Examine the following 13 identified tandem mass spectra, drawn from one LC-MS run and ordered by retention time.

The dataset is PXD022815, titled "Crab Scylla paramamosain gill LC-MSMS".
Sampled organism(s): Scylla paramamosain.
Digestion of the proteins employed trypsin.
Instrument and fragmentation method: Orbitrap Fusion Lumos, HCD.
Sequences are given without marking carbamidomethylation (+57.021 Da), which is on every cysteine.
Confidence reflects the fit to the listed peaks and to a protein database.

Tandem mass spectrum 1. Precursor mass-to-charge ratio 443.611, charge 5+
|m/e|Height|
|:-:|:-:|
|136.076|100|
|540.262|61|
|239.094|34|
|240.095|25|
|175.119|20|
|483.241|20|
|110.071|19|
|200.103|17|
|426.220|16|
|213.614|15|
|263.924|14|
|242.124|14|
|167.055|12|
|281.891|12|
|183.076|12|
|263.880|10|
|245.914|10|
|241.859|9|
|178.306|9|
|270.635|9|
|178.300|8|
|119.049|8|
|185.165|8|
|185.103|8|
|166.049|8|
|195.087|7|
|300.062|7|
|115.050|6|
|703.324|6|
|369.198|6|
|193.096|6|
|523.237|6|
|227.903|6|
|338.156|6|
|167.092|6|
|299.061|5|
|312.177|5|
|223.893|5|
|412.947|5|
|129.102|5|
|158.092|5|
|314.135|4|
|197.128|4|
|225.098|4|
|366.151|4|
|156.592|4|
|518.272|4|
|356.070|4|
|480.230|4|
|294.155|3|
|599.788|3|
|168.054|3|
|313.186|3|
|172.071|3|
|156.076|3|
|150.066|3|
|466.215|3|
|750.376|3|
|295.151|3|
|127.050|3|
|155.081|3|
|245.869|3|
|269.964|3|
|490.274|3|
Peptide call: AQLVGHHSHTTGGGGGGYGGGGHR (90%)
Matched intensity: 58%; Taxon: Scylla paramamosain
Peak assignments:
immonium H: 110.071
GG internal: 115.050
immonium Y: 136.076
y2 2+: 156.592
y1-NH3: 158.092
GH-CO internal: 167.092
GGG internal: 172.071
y1: 175.119
b2-NH3: 183.076
y3 2+: 185.103
GH internal: 195.087
b2: 200.103
y4 2+: 213.614
HS internal: 225.098
y5 2+: 242.124
y6 2+: 270.635
VGH internal: 294.155
y2-NH3: 295.151
y2: 312.177
b3: 313.186
y3: 369.198
y4: 426.220
y5: 483.241
y6: 540.262
y7: 703.324

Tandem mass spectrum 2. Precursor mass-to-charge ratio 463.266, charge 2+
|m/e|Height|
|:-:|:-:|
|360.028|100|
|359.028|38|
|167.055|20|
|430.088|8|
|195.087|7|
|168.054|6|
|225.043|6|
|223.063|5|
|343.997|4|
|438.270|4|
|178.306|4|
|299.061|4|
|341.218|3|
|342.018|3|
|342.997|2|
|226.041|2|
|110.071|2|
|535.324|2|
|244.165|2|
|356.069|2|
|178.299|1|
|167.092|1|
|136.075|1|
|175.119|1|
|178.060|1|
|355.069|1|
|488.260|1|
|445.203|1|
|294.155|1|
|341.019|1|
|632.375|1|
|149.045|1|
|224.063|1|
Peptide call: GHVPPPPPK (90%)
Matched intensity: 10%
Peak assignments:
immonium H: 110.071
a2: 167.092
b2: 195.087
y2: 244.165
b3: 294.155
y3: 341.218
y4: 438.270
b5: 488.260
y5: 535.324
y6: 632.375

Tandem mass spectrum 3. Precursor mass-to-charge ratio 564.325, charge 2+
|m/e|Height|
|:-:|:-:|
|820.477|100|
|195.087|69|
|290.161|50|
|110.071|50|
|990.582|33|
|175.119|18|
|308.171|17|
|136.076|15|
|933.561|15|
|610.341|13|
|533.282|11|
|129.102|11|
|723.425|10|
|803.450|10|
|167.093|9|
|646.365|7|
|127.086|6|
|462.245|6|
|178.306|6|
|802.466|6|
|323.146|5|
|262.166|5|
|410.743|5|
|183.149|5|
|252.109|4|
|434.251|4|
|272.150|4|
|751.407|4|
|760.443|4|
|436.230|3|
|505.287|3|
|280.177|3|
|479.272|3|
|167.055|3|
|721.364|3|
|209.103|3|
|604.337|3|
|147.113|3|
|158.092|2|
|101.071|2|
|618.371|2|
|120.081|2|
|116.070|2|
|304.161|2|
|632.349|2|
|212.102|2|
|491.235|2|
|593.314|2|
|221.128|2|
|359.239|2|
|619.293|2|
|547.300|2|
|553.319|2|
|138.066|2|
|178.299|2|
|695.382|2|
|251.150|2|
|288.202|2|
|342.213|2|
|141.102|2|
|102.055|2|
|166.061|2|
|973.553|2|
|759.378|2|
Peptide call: HGLPLGGHAIR (99%)
Matched intensity: 77%; Taxon: Scylla paramamosain
Peak assignments:
immonium H: 110.071
y1-NH3: 158.092
a2: 167.093
y1: 175.119
b2: 195.087
HA internal: 209.103
GGH internal: 252.109
a3: 280.177
y2: 288.202
b3-H2O: 290.161
b3: 308.171
GGHA internal: 323.146
y3-NH3: 342.213
y3: 359.239
y8 2+: 410.743
PLGGH internal: 462.245
y4-NH3: 479.272
PLGGHA internal: 533.282
y5: 553.319
y6-NH3: 593.314
y6: 610.341
b7: 632.349
y7: 723.425
y8-NH3: 803.450
y8: 820.477
y9: 933.561
y10-NH3: 973.553
y10: 990.582

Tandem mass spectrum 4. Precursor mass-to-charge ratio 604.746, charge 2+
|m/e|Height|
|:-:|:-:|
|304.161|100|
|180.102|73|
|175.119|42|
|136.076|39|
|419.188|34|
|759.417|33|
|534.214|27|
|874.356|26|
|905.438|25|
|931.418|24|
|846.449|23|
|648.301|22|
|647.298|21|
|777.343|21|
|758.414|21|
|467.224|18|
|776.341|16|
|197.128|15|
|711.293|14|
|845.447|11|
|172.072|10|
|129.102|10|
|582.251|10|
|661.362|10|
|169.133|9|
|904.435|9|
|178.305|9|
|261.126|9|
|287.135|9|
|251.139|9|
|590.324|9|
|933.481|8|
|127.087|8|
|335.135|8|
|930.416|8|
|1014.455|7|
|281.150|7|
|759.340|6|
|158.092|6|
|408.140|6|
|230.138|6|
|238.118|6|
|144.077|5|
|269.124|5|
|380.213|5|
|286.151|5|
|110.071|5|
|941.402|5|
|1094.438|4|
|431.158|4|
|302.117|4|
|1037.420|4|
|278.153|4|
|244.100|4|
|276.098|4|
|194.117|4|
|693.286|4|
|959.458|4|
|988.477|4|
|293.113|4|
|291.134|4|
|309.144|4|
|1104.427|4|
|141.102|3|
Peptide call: NGYYEDYER (99%)
Matched intensity: 35%; Taxon: Scylla paramamosain
Peak assignments:
immonium Y: 136.076
a2: 144.077
y1-NH3: 158.092
b2: 172.072
y1: 175.119
y2-H2O: 286.151
y2-NH3: 287.135
y2: 304.161
b3: 335.135
YED internal: 408.140
y3: 467.224
y4: 582.251
y5-H2O: 693.286
y5: 711.293
y6: 874.356
y7: 1037.420
y8: 1094.438

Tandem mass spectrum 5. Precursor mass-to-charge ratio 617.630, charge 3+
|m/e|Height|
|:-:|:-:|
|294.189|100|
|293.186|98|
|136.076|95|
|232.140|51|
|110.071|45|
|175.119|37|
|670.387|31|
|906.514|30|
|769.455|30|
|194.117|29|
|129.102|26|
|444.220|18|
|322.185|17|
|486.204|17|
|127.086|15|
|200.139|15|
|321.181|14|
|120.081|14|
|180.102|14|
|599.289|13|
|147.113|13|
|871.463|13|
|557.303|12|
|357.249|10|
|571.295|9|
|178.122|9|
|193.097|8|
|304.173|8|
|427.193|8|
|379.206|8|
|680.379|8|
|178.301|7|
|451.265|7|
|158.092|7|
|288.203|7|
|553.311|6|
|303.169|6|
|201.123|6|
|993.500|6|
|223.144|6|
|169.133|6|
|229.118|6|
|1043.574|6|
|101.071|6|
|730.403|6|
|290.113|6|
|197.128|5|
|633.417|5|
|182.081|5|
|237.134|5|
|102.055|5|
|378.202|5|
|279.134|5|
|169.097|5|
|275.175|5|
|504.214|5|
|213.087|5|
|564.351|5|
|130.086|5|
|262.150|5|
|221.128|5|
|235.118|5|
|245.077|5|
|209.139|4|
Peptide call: DGYNTEGAHHVLLPDGR (99%)
Matched intensity: 38%; Taxon: Scylla paramamosain
Peak assignments:
immonium E: 102.055
immonium H: 110.071
immonium Y: 136.076
y1-NH3: 158.092
y1: 175.119
y2: 232.140
y4-NH3: 427.193
y4: 444.220
y5: 557.303
y6: 670.387
y7: 769.455
y8: 906.514
y9: 1043.574

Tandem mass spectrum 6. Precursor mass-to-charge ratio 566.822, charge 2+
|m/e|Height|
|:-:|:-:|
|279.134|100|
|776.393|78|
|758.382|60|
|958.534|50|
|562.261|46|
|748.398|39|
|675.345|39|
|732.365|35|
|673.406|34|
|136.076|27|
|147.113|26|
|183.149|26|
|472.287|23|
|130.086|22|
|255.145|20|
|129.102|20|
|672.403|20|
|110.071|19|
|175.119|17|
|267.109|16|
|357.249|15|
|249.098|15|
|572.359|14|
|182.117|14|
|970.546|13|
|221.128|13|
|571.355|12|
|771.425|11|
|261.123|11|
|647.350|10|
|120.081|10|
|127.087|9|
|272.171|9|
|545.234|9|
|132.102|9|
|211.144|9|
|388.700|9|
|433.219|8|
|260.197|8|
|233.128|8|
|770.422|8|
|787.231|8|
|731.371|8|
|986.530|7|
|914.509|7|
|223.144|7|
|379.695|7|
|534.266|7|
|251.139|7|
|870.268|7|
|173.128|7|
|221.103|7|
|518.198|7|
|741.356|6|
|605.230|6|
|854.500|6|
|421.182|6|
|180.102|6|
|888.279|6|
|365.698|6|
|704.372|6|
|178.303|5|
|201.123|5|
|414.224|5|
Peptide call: RFEELTPIK (99%)
Matched intensity: 43%; Taxon: Scylla paramamosain
Peak assignments:
immonium F: 120.081
y1-H2O: 129.102
y1-NH3: 130.086
y1: 147.113
y2: 260.197
y3: 357.249
b6-H2O 2+: 379.695
b6 2+: 388.700
b3: 433.219
a4: 534.266
b4-NH3: 545.234
b4: 562.261
a5: 647.350
b5: 675.345
a6: 748.398
b6-H2O: 758.382
b6: 776.393
a8: 958.534
b8: 986.530

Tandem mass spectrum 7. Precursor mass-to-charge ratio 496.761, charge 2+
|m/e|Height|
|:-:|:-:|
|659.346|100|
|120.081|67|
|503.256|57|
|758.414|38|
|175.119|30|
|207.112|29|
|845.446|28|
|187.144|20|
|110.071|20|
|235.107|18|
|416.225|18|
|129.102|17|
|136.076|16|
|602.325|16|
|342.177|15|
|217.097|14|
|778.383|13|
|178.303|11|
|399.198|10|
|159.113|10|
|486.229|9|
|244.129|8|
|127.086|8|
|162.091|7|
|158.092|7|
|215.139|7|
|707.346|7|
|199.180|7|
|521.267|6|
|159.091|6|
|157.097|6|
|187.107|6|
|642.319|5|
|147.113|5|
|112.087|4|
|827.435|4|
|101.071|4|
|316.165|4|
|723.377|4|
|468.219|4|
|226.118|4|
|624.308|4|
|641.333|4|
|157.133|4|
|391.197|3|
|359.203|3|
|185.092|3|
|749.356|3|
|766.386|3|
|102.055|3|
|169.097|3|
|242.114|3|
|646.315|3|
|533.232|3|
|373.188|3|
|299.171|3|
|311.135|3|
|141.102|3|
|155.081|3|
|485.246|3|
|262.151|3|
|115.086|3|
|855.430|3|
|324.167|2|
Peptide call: FSVGVSGPSR (99%)
Matched intensity: 76%; Taxon: Scylla paramamosain
Peak assignments:
immonium R-NH3: 112.087
immonium F: 120.081
GP-CO internal: 127.086
VG-CO internal: 129.102
GP internal: 155.081
VG internal: 157.097
y1-NH3: 158.092
SV-CO internal: 159.113
SV-H2O internal: 169.097
y1: 175.119
PS internal: 185.092
SV internal: 187.107
a2: 207.112
b2-H2O: 217.097
SVG-H2O internal: 226.118
b2: 235.107
SGP internal: 242.114
SVG internal: 244.129
y2: 262.151
b3-H2O: 316.165
y3-NH3: 342.177
y3: 359.203
b4-H2O: 373.188
b4: 391.197
y4-NH3: 399.198
y4: 416.225
y5-H2O: 485.246
y5-NH3: 486.229
y5: 503.256
y6: 602.325
y7-H2O: 641.333
y7-NH3: 642.319
y7: 659.346
y8: 758.414
y9-H2O: 827.435
y9: 845.446

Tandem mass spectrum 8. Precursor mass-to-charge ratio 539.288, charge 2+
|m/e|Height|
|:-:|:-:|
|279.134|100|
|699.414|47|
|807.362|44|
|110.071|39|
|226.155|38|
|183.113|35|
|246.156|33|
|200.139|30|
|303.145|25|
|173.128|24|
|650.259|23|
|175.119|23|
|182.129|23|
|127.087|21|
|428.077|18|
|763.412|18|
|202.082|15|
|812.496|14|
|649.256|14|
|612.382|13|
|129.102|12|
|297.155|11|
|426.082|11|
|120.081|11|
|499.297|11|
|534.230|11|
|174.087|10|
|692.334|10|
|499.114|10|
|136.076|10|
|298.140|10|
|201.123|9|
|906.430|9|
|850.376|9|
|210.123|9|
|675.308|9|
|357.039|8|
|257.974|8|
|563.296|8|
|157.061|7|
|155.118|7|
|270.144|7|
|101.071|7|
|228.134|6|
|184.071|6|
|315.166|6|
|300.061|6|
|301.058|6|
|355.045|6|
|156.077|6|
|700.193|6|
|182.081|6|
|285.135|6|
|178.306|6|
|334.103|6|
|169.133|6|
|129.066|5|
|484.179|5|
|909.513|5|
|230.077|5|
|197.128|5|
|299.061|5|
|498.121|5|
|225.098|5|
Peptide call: NSLSLQM(ox)LR (90%)
Matched intensity: 21%; Taxon: Scylla paramamosain
Peak assignments:
immonium Q: 101.071
a2: 174.087
y1: 175.119
b2-H2O: 184.071
b2: 202.082
b3-H2O: 297.155
b3-NH3: 298.140
b3: 315.166
y4-CH4SO: 499.297
y4: 563.296
y5-CH4SO: 612.382
y6-CH4SO: 699.414
y6: 763.412
y7-CH4SO: 812.496

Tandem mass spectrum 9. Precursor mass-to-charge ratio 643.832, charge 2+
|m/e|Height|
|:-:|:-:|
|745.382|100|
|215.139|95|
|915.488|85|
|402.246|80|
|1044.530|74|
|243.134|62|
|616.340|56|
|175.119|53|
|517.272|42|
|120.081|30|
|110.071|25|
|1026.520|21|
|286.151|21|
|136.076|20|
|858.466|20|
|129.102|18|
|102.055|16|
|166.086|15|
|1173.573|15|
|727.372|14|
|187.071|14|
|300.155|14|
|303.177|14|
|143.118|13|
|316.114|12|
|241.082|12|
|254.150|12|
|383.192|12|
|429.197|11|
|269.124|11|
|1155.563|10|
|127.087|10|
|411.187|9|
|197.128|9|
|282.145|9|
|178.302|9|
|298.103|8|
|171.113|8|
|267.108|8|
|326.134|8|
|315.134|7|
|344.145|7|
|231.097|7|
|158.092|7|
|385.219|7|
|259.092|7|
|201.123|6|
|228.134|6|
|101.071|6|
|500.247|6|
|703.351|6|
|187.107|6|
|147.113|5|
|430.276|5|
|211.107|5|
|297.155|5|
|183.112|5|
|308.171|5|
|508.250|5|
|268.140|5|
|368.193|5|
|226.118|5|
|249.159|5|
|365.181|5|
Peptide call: LEEGIEVDVQR (99%)
Matched intensity: 78%
Peak assignments:
immonium Q: 101.071
immonium E: 102.055
GI-CO internal: 143.118
y1-NH3: 158.092
GI internal: 171.113
y1: 175.119
EG internal: 187.071
a2: 215.139
VQ internal: 228.134
EE-CO internal: 231.097
EE-H2O internal: 241.082
b2: 243.134
EE internal: 259.092
EGI-H2O internal: 282.145
y2-NH3: 286.151
EEG-H2O internal: 298.103
EGI internal: 300.155
y2: 303.177
EEG internal: 316.114
EVD-H2O internal: 326.134
EVD internal: 344.145
y3-NH3: 385.219
y3: 402.246
b4-H2O: 411.187
b4: 429.197
y4-NH3: 500.247
y4: 517.272
y5: 616.340
y6-H2O: 727.372
y6: 745.382
y7: 858.466
y8: 915.488
y9-H2O: 1026.520
y9: 1044.530
y10-H2O: 1155.563
y10: 1173.573

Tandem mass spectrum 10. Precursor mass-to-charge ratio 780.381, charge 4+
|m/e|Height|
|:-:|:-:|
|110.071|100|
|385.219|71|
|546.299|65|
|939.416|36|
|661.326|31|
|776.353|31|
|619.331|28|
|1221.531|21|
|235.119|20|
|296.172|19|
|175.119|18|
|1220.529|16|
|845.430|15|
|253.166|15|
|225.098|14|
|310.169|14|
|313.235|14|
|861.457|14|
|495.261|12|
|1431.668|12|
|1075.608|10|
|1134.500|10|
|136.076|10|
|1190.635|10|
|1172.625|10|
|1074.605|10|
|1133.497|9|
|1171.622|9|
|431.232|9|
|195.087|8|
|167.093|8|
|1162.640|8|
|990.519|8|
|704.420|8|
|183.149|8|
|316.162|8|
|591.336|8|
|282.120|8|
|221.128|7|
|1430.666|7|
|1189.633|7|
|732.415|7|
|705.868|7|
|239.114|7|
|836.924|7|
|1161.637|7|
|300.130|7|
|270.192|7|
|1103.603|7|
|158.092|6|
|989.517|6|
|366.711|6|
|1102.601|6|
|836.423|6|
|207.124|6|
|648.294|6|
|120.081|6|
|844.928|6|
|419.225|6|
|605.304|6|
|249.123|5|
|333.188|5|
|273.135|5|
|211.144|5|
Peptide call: IRDPHLEQLSHTFNPLSGHYDDGGVSAR (99%)
Matched intensity: 90%; Taxon: Scylla paramamosain
Peak assignments:
immonium H: 110.071
immonium F: 120.081
immonium Y: 136.076
y1-NH3: 158.092
GH-CO internal: 167.093
y1: 175.119
PL-CO internal: 183.149
GH internal: 195.087
PH-CO internal: 207.124
PL internal: 211.144
TF-CO internal: 221.128
SH internal: 225.098
PH internal: 235.119
HT internal: 239.114
TF internal: 249.123
b2-NH3: 253.166
b2: 270.192
SGH internal: 282.120
b5 2+: 310.169
y3-NH3: 316.162
y3: 333.188
b6 2+: 366.711
b3: 385.219
b7 2+: 431.232
b8 2+: 495.261
y6: 546.299
a5: 591.336
PHLEQ internal: 605.304
b5: 619.331
y7: 661.326
a6: 704.420
b6: 732.415
y8: 776.353
b14-NH3 2+: 836.423
b14-NH3 2+ isotope: 836.924
b14 2+: 844.928
b7: 861.457
y9: 939.416
b8: 989.517
a9: 1074.605
a9 isotope: 1075.608
b9: 1102.601
b9 isotope: 1103.603
y11: 1133.497
y11 isotope: 1134.500
a10: 1161.637
a10 isotope: 1162.640
b10-H2O: 1171.622
b10-H2O isotope: 1172.625
b10: 1189.633
b10 isotope: 1190.635
y12: 1220.529
y12 isotope: 1221.531
y14: 1430.666
y14 isotope: 1431.668

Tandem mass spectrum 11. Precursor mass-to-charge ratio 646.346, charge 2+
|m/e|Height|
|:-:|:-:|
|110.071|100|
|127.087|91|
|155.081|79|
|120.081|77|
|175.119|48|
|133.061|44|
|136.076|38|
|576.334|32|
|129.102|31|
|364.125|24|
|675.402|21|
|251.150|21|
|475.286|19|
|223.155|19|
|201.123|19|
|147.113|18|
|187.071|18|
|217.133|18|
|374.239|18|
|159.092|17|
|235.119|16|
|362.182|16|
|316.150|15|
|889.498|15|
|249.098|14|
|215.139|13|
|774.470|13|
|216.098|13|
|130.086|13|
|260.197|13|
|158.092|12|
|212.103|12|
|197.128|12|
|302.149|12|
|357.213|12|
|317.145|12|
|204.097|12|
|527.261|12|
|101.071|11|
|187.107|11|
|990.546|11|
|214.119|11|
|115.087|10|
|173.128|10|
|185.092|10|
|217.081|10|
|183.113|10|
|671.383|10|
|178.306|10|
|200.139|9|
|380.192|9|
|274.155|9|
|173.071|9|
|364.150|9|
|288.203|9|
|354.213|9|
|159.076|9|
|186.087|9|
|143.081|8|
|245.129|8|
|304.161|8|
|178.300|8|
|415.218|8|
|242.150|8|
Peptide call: GPFTDVVTSQLK (99%)
Matched intensity: 41%; Taxon: Scylla paramamosain
Peak assignments:
immonium Q: 101.071
immonium F: 120.081
a2: 127.087
y1-H2O: 129.102
y1-NH3: 130.086
y1: 147.113
b2: 155.081
y2: 260.197
a3: 274.155
b3: 302.149
TDV internal: 316.150
TSQ internal: 317.145
FTD internal: 364.150
TDVV internal: 415.218
y4: 475.286
y5: 576.334
y6: 675.402
y7: 774.470
y8: 889.498
y9: 990.546

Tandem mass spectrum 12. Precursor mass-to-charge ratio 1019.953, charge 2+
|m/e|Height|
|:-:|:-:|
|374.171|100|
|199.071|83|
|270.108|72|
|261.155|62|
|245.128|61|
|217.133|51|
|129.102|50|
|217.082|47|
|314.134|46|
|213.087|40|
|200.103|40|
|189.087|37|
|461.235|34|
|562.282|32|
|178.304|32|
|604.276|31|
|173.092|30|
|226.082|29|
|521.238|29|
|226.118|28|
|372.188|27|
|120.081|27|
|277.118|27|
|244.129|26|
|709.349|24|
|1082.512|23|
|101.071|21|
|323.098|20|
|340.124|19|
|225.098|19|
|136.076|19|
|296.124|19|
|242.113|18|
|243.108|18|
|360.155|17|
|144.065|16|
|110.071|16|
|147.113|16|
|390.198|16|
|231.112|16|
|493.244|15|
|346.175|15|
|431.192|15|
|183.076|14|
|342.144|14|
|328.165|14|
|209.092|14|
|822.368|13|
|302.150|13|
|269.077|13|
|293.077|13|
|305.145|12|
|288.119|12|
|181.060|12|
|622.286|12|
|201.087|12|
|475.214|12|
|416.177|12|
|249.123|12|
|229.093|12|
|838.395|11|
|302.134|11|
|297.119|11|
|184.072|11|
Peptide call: DTAQNNPDTPFEFTAENK (99%)
Matched intensity: 53%; Taxon: Scylla paramamosain
Peak assignments:
immonium Q: 101.071
immonium F: 120.081
y1-H2O: 129.102
y1: 147.113
a2: 189.087
b2-H2O: 199.071
b2: 217.082
y2-NH3: 244.129
y2: 261.155
b3-H2O: 270.108
b3: 288.119
PDT-H2O internal: 296.124
TAE internal: 302.134
PDT internal: 314.134
TPF-H2O internal: 328.165
TPF internal: 346.175
y3-H2O: 372.188
PFE internal: 374.171
y3: 390.198
b4: 416.177
y4: 461.235
PFEF internal: 521.238
y5: 562.282
PFEFT internal: 622.286
y6: 709.349
y7: 838.395
y9: 1082.512

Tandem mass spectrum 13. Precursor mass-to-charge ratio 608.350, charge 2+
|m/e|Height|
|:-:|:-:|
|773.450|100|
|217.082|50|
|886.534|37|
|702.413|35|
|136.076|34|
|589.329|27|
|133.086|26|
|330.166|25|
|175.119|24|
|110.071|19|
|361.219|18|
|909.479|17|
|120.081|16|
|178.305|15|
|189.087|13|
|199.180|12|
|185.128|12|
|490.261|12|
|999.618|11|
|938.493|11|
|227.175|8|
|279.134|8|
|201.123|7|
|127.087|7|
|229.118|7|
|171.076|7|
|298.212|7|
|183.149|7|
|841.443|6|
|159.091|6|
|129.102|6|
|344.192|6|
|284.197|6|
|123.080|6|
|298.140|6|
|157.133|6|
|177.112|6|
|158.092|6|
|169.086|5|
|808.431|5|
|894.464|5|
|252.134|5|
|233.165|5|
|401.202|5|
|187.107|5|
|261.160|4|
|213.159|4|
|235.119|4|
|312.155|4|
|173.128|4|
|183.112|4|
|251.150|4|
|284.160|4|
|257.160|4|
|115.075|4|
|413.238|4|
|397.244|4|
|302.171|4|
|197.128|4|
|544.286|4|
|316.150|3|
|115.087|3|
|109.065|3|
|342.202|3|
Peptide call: TDLIALVESVR (99%)
Matched intensity: 63%; Taxon: Scylla paramamosain
Peak assignments:
IA-CO internal: 157.133
y1-NH3: 158.092
y1: 175.119
IA internal: 185.128
SV internal: 187.107
a2: 189.087
LI-CO internal: 199.180
DL-CO internal: 201.123
LV internal: 213.159
b2: 217.082
LI internal: 227.175
DL internal: 229.118
y2-NH3: 257.160
ALV internal: 284.197
VES-H2O internal: 298.140
LIA internal: 298.212
a3: 302.171
b3-H2O: 312.155
VES internal: 316.150
b3: 330.166
DLI internal: 342.202
y3-NH3: 344.192
y3: 361.219
DLIA internal: 413.238
y4: 490.261
y5: 589.329
y6: 702.413
y7: 773.450
y8: 886.534
y9: 999.618